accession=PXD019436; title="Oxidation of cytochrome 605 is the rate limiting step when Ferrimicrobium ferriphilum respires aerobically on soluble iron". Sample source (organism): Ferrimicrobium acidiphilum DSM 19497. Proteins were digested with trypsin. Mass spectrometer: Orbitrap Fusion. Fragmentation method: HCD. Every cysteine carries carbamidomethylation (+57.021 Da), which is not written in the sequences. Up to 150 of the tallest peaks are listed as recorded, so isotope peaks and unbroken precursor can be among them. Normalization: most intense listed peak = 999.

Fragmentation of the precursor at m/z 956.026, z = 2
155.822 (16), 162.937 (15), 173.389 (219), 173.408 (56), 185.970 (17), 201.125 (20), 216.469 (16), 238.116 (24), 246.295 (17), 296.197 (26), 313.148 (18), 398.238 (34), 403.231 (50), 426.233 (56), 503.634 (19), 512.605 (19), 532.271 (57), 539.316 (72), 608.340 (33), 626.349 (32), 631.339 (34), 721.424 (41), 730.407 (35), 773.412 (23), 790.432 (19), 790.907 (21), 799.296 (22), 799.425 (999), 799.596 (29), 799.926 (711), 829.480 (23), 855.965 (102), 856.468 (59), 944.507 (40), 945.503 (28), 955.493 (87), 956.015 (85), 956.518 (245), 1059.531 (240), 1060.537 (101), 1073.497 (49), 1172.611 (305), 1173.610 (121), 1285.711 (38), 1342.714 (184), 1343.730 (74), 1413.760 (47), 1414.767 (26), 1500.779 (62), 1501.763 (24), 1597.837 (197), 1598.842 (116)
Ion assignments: b2 (201.125); b3-H2O (296.197); int. PSAG (313.148); y4 (403.231); int. PSAGI (426.233); y5 (532.271); int. PSAGIL (539.316); b7-H2O (608.340); b7 (626.349); y6 (631.339); b8-H2O (721.424); y7 (730.407); y16-NH3++ (790.907); y16++ (799.425); y16++ isotope (799.926); y8 (829.480); y17++ (855.965); y17++ isotope (856.468); y9 (944.507); y9 isotope (945.503); y10 (1059.531); y10 isotope (1060.537); y11 (1172.611); y11 isotope (1173.610); y12 (1285.711); y13 (1342.714); y14 (1413.760); y14 isotope (1414.767); y15 (1500.779); y16 (1597.837); y16 isotope (1598.842)
Best candidate: LSIPSAGILN(deam)DVVVEGAQK
Est. probability: 99%
PTMs: deamidation on N10 | Chemical formula: C84H143N21O29 | Calculated mass: 1910.0361 Da | Matched intensity: 78% | Cleavages seen: 14 of 18 | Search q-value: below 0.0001 | Protein: Sortase family protein (FEAC_29100, A0A0D8FPY8) | Location: 72-90 | Protein's organism: Ferrimicrobium acidiphilum